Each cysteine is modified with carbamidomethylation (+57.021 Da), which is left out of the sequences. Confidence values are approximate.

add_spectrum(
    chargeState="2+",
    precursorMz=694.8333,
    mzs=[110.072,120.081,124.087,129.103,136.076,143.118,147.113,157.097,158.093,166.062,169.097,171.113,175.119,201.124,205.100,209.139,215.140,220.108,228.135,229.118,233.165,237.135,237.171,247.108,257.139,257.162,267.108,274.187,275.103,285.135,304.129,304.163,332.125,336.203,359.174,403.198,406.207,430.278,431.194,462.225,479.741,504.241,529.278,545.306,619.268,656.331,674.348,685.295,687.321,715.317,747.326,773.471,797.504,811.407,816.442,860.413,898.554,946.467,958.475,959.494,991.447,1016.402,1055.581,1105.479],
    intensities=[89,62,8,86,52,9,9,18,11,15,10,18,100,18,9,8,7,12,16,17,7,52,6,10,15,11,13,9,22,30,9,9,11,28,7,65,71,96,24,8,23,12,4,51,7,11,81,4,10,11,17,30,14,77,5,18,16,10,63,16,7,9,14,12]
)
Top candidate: (pyro)-QYGVFHEDGVVR, probability 99%
Elemental formula: C63H89N17O19 | Monoisotopic mass: 1387.6521 Da | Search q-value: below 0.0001 | Source protein: Zinc-containing alcohol dehydrogenase (mig-6, Q7S0R4) | Location: 124-135 | Observed mass: 1387.652 Da | Order not shown by the fragments: Q1-Y2, G9-V10
Matched peaks: [(110.07, "imm H"), (120.08, "imm F"), (129.10, "int(GV-28)"), (136.08, "imm Y"), (157.10, "int(GV)"), (158.09, "y1-17"), (175.12, "y1"), (247.11, "a2"), (257.14, "int(FH-28)"), (257.16, "y2-17"), (267.11, "int(HE)"), (274.19, "y2"), (275.10, "b2"), (285.14, "int(FH)"), (304.13, "a3"), (332.13, "b3"), (403.20, "a4"), (406.21, "y7(2+)"), (430.28, "y4"), (431.19, "b4"), (479.74, "y8(2+)"), (529.28, "y9(2+)"), (545.31, "y5"), (656.33, "y6-18"), (674.35, "y6"), (687.32, "a6"), (715.32, "b6"), (811.41, "y7"), (958.48, "y8")]

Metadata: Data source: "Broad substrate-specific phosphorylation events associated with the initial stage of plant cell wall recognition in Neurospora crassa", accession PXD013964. The material is from Neurospora crassa. Sample conditions: strain: FGSC 2489; genotype: wild type; medium: Vogel's salts, pre-grown on 2% sucrose; treatment: D-galacturonic acid + L-rhamnose; dose: 1 mM each; time: 2 minute. The protease used was trypsin. Mass spectrometer: Q Exactive.